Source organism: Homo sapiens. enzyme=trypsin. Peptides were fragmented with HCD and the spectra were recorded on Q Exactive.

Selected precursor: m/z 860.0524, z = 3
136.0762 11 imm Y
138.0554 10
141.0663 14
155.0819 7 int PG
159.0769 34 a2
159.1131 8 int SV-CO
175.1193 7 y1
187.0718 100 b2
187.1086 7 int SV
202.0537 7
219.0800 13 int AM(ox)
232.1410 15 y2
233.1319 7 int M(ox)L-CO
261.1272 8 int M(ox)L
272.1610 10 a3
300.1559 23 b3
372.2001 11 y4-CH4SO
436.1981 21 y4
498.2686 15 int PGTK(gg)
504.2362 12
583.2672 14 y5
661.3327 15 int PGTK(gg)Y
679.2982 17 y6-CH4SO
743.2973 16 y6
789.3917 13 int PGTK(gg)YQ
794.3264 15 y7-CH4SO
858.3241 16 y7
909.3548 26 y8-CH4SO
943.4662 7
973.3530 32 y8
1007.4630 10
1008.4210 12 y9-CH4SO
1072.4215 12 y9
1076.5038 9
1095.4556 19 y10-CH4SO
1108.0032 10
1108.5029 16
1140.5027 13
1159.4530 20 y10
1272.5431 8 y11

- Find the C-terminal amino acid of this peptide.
  Arginine (R).

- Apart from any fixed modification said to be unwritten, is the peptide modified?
  Yes: a diglycine remnant of ubiquitin on K7, oxidation on M11, carbamidomethylation on C17 and oxidation on M20.

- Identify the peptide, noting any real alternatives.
  #1 GELPGTK(gg)YQAM(ox)LSVDDC(cam)FGM(ox)GR | 0.99

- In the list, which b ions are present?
  b2 and b3.

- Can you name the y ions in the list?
  y1, y2, y4, y5, y6, y7, y8, y9, y10 and y11.

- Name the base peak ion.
  Ion b2 is the peak at m/z 187.0718: the first 2 residues (GE), charge 1+.

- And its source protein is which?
  Prolyl 4-hydroxylase subunit alpha-2 (P4HA2, O15460), residues 153 to 174.